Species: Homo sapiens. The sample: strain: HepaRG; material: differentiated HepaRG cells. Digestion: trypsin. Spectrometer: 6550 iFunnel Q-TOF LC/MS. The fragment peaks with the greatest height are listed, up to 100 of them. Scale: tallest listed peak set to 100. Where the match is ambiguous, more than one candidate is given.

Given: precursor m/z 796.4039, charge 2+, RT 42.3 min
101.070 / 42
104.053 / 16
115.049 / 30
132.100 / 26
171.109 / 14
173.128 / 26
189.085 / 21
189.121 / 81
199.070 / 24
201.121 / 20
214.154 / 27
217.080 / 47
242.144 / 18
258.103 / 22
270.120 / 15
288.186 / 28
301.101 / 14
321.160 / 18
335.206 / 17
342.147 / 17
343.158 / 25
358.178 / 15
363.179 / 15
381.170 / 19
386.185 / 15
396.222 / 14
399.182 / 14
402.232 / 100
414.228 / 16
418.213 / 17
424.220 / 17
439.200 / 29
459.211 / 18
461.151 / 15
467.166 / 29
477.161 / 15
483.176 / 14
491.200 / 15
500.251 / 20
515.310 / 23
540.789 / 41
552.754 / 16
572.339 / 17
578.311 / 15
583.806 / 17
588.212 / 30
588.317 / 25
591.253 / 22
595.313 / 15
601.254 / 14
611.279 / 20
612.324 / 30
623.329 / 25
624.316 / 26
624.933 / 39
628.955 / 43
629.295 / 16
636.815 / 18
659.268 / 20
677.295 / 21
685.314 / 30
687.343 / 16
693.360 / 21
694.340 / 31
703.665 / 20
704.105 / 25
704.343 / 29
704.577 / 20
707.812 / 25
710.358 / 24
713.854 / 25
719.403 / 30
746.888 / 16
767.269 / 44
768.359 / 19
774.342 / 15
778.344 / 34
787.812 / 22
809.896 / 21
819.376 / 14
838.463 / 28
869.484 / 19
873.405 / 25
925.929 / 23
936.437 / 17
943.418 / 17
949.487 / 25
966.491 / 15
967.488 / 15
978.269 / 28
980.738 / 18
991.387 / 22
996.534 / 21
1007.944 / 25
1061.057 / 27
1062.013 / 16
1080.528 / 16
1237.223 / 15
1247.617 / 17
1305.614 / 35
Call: VTPGSTC(cam)AVFGLGGVGL
Assignment confidence: 90%
Modifications: carbamidomethylation on C7; Chemical formula: C70H114N18O22S; Calculated mass: 1590.8076 Da; Peptide ends: one end was not made by the enzyme
Fragment assignments:
* 132.100 = y1
* 173.128 = a2
* 189.121 = y2
* 201.121 = b2
* 288.186 = y3
* 402.232 = y5
* 424.220 = b5-H2O
* 515.310 = y6
* 572.339 = y7
* 719.403 = y8
* 774.342 = b8
* 873.405 = b9
* 1247.617 = b13